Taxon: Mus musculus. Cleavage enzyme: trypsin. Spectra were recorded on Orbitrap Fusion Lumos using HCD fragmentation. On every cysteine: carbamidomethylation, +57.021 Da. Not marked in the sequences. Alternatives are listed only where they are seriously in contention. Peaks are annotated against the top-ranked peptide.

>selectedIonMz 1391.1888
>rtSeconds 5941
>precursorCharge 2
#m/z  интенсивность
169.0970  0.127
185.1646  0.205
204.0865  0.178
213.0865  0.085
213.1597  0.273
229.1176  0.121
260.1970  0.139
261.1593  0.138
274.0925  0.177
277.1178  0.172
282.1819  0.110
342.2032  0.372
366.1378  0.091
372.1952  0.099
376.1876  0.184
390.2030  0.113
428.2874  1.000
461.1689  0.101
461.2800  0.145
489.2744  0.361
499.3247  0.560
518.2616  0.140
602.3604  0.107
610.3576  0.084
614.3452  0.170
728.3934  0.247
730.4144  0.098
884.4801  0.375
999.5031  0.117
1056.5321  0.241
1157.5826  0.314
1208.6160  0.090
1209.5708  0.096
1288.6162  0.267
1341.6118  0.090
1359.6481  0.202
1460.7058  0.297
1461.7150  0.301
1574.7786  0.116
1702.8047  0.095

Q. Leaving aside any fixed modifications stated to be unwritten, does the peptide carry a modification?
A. No, there is none to report.

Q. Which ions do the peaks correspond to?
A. y2 (260.1970), y4 (428.2874), y5 (499.3247), y6 (614.3452), y7 (728.3934), y9 (884.4801), y10 (999.5031), y11 (1056.5321), y12 (1157.5826), y13 (1288.6162), y14 (1359.6481), y15 (1460.7058), b2 (213.1597), b3 (342.2032), b4 (489.2744), b5 (602.3604), b6 (730.4144), a2 (185.1646), internal AP (169.0970), internal VE (229.1176), internal FL (261.1593), internal EF (277.1178), internal PAL (282.1819), internal VEF (376.1876), internal EFL (390.2030), internal EFLQ (518.2616), y15 isotope (1461.7150)

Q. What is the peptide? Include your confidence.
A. IVEFLQSFDEITAMTGDGVNDAPALK
P(correct): 99%

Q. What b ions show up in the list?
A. b2, b3, b4, b5 and b6.